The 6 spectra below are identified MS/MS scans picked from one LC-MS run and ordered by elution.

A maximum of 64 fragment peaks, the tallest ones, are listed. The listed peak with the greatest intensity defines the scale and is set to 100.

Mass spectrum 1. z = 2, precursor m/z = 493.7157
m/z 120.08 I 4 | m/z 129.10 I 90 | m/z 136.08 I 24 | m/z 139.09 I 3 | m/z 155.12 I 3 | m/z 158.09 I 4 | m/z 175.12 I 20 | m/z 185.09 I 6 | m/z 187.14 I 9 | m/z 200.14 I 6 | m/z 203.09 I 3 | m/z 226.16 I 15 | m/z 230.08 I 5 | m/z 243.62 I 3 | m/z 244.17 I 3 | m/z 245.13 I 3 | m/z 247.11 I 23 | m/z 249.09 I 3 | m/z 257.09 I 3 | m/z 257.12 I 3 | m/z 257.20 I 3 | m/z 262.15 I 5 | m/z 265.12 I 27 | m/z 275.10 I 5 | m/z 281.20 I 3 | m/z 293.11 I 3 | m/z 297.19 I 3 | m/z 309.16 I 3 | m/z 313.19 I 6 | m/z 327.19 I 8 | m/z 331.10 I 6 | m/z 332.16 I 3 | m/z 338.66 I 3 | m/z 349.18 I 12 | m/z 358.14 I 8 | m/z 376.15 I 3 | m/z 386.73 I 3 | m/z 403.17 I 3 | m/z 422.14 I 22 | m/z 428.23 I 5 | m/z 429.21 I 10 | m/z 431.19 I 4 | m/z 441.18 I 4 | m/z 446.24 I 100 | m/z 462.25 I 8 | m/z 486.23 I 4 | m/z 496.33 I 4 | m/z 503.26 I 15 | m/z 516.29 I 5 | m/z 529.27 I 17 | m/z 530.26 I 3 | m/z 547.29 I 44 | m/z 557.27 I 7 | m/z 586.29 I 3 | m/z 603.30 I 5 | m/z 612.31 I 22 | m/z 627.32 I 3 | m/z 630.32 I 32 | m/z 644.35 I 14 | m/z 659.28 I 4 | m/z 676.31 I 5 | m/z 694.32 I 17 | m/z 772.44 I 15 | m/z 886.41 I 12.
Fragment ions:
y1 +R	175.12
y2 +S	262.15
y3 +S	349.18
y4 +P	446.24
y5 +T	547.29
y6 +M[+15.9949]	694.32
b2 +EY	293.11
y1-NH3	158.09
y2-NH3	245.13
y3-NH3	332.16
y4-H2O	428.23
y4-NH3	429.21
y5-H2O	529.27
y5-NH3	530.26
y6-CH4SO	630.32
y6-H2O	676.31
y6-H2O++	338.66
b2-H2O	275.10
b3-CH4SO	376.15
b3-H2O	422.14
a2	265.12
internal-PS	185.09
internal-M[+15.9949]T	249.09
immonium Y	136.08
Hits: {"EYM[+15.9949]TPSSR": 0.99}
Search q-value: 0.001; Taxon: Homo sapiens; Residues the ladder does not order: E1-Y2

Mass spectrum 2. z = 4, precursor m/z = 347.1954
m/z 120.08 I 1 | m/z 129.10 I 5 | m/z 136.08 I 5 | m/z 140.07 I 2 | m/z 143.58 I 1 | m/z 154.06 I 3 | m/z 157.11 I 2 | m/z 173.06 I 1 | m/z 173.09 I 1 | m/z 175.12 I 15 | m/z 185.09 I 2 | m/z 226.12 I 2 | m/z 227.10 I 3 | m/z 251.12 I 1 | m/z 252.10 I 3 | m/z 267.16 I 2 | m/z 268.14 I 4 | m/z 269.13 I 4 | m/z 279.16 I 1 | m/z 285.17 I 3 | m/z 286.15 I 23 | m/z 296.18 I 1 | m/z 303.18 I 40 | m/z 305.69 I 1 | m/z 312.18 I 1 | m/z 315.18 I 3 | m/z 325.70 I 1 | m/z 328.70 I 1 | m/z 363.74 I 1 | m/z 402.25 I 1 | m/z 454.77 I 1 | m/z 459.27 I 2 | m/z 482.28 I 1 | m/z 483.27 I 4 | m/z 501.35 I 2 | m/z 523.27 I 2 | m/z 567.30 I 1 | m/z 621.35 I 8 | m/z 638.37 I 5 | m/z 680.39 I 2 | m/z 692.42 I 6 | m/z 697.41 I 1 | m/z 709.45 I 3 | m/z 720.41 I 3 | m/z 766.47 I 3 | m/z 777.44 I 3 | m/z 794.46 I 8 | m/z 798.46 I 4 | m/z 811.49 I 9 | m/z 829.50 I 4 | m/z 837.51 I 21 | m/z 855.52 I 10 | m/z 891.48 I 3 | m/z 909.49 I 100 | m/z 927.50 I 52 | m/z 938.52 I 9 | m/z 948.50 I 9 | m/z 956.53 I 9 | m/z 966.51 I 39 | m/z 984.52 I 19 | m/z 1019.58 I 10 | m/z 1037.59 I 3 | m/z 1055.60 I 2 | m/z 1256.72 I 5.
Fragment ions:
y1 +R	175.12
y2 +Q	303.18
y3 +V	402.25
y4 +G	459.27
y11	1256.72
b5++	328.70
b8 +VGD	927.50
b9 +G	984.52
y1-H2O	157.11
y2-H2O	285.17
y2-NH3	286.15
y2-NH3++	143.58
b4-H2O	482.28
b5-H2O	638.37
b7-H2O	794.46
b8-H2O	909.49
b9-H2O	966.51
a9	956.53
internal-GD	173.06
Hits: {"ETLRRVGDGVQR": 0.99}
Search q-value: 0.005; Taxon: Homo sapiens; Residues the ladder does not order: T2-R5, V6-D8

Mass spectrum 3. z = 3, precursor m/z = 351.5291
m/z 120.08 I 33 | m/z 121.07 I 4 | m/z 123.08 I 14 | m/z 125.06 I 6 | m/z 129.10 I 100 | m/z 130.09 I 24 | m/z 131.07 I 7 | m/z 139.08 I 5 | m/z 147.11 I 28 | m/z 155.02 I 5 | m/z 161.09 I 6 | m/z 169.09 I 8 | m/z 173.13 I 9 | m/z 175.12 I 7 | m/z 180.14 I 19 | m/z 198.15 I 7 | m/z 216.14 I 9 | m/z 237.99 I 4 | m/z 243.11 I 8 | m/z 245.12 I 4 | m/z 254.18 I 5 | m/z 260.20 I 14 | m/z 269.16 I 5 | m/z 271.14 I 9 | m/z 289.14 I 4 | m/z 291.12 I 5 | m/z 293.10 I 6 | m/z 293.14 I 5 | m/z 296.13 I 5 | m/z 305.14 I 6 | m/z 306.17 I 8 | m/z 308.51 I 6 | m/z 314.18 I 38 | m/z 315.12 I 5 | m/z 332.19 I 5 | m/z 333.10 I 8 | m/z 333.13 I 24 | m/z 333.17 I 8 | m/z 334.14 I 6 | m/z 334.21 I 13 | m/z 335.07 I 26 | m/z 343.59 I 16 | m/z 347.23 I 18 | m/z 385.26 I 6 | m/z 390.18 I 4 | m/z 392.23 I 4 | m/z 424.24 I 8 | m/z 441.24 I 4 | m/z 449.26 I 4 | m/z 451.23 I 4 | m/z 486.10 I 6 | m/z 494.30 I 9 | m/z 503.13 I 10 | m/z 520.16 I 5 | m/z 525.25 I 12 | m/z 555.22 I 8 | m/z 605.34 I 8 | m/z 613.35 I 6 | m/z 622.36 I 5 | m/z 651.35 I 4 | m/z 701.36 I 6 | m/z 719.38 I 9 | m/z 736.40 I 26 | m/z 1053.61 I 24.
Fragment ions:
y1 +K	147.11
y2 +L	260.20
y3 +S	347.23
y4 +F	494.30
y5 +Q	622.36
y6 +N	736.40
y1-H2O	129.10
y1-NH3	130.09
y5-NH3	605.34
y6-NH3	719.38
y7-NH3++	424.24
b5-H2O++	271.14
a2	161.09
internal-NQF	390.18
immonium F	120.08
Hits: {"TSKNQFSLK": 0.99}
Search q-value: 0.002; Residues the ladder does not order: T1-K3

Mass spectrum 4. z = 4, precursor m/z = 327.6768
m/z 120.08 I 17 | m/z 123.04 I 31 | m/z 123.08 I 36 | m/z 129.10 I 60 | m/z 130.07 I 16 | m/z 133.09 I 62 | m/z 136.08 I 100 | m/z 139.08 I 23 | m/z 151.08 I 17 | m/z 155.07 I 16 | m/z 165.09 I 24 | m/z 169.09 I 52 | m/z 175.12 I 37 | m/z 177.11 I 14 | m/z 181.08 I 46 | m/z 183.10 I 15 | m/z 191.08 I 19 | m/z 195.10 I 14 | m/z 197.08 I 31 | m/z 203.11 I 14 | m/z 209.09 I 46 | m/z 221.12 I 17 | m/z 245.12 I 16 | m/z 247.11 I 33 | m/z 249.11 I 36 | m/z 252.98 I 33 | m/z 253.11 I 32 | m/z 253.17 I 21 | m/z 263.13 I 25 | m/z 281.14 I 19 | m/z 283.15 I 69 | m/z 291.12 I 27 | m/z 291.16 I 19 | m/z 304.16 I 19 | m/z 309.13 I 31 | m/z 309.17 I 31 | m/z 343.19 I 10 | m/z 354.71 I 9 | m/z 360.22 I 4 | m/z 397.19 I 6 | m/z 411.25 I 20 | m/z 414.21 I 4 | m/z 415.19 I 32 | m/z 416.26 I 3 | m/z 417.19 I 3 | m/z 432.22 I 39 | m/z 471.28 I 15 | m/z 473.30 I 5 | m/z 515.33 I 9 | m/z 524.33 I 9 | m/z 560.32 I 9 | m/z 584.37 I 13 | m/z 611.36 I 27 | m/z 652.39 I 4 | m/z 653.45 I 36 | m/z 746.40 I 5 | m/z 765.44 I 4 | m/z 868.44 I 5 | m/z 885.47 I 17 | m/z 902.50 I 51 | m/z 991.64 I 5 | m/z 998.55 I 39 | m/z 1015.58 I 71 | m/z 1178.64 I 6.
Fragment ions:
y1 +R	175.12
y2 +E	304.16
y3 +Q	432.22
y4 +K	560.32
y5 +W	746.40
y6 +R	902.50
y7 +L	1015.58
y8 +Y	1178.64
y3-H2O	414.21
y3-NH3	415.19
y6-NH3	885.47
y7-NH3	998.55
internal-RWK	471.28
internal-LRWK	584.37
immonium Y	136.08
Hits: {"EYLRWKQER": 0.99}
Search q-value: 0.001; Taxon: Homo sapiens; Residues the ladder does not order: none

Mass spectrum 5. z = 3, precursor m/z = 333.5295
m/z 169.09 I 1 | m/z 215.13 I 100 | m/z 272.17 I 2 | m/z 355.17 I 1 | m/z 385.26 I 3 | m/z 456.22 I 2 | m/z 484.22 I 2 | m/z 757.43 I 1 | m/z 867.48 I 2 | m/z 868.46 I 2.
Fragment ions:
y3 +PRI	385.26
b7	867.48
b3-NH3	355.17
b4-NH3	484.22
Hits: {"QSRELPRI": 0.90}
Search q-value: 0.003; Taxon: Homo sapiens; Residues the ladder does not order: Q1-L5, P6-R7

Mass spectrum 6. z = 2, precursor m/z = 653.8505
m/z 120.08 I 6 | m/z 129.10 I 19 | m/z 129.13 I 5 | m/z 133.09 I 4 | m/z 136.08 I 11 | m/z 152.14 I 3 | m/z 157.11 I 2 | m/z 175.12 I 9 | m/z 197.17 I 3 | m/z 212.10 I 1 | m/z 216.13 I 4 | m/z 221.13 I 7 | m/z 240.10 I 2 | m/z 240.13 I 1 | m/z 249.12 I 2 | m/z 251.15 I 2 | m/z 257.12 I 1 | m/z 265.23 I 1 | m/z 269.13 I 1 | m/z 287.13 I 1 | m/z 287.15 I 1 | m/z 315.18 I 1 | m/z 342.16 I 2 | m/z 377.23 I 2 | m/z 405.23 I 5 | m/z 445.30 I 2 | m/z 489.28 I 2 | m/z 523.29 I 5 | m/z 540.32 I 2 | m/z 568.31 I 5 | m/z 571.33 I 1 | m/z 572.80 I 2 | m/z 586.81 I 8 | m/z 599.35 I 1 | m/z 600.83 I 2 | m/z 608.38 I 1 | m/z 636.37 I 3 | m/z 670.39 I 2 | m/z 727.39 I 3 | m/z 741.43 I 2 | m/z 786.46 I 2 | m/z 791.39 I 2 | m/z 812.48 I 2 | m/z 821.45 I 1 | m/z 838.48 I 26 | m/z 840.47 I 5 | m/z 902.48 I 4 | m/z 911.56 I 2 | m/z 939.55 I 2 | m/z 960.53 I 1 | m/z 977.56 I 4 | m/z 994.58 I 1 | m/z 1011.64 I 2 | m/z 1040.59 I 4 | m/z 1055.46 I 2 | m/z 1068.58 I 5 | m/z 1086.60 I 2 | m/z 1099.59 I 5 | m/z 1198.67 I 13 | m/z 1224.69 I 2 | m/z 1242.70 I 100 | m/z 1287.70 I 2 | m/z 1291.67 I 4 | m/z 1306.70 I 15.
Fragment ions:
y1 +R	175.12
y8	902.48
b2 +TF	249.12
b3 +R	405.23
b7	791.39
y1-H2O	157.11
y2-NH3	287.13
y5-CH4SO	599.35
y6-CH4SO	670.39
y7-CH4SO	741.43
y8-CH4SO	838.48
y9-CH4SO	994.58
b7-CH4SO	727.39
b8-CH4SO	840.47
b9-CH4SO	939.55
b10-CH4SO	1068.58
a2	221.13
a3	377.23
precursor	1306.70
immonium F	120.08
Hits: {"TFRPAAM[+15.9949]LVER": 0.90}
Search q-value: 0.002; Residues the ladder does not order: T1-F2, P4-M7, L8-E10

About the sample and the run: This one is from Homo sapiens. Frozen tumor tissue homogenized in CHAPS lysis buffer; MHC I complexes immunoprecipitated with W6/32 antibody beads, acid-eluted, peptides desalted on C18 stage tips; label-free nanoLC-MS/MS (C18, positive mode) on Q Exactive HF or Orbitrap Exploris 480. The sample: material: lung tumor tissue; clinical group: non-small cell lung carcinoma; extract: MHC class I immunoprecipitation (W6/32), eluted peptides. Undigested sample; no protease applied.